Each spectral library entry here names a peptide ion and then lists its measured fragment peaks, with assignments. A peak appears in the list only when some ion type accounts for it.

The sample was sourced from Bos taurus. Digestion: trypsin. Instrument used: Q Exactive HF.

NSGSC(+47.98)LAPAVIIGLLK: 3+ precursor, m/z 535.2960
129.103 [49] y1-H2O;
141.102 [49] internal AP-CO;
147.113 [44] y1;
169.097 [79] internal AP;
174.087 [28] a2;
260.197 [43] y2;
268.165 [43] internal PAV;
284.197 [33] internal AVI;
346.134 [24] b4;
397.282 [29] internal AVII;
430.303 [81] y4;
462.321 [78] y9^2;
479.114 [23] b5-H2O;
497.128 [100] b5;
543.384 [100] y5;
610.211 [64] b6;
656.464 [87] y6;
681.250 [30] b7;
755.537 [81] y7;
826.579 [33] y8;
923.629 [60] y9
How sure: 0.90

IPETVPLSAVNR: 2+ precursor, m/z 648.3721
102.055 [10] E immonium;
143.119 [9] internal AV-CO;
158.094 [4] y1-NH3;
159.077 [4] internal SA;
171.113 [4] internal AV;
173.129 [5] internal TV-CO;
175.119 [20] y1;
183.150 [9] a2;
199.108 [5] internal PE-CO;
201.124 [8] internal TV;
211.145 [11] b2;
227.103 [16] internal PE;
310.140 [12] internal PET-H2O;
328.151 [16] internal PET;
340.189 [4] b3;
378.720 [7] y7^2;
423.229 [6] b4-H2O;
427.220 [13] internal PETV;
441.233 [5] b4;
512.307 [9] a5;
540.304 [5] b5;
582.822 [12] y11-H2O^2;
591.831 [23] y11^2;
756.436 [100] y7;
855.503 [8] y8;
956.548 [17] y9;
1085.587 [12] y10;
1182.663 [5] y11
How sure: 0.99

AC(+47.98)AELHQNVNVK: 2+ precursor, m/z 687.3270
110.071 [22] H immonium;
129.102 [33] y1-H2O;
130.086 [21] y1-NH3;
147.113 [51] y1;
201.088 [18] internal AE;
214.118 [7] internal NV;
246.183 [30] y2;
251.150 [8] internal LH;
294.076 [6] b3;
343.198 [10] y3-NH3;
360.224 [33] y3;
419.731 [61] y7^2;
423.118 [17] b4;
459.292 [11] y4;
476.272 [66] y8^2;
479.236 [10] internal HQNV;
531.789 [29] y9-H2O^2;
540.791 [40] y9^2;
567.803 [11] y10-NH3^2;
573.335 [17] y5;
576.312 [100] y10^2;
651.812 [21] y11^2;
701.393 [30] y6;
838.445 [35] y7;
951.546 [8] y8
How sure: 0.90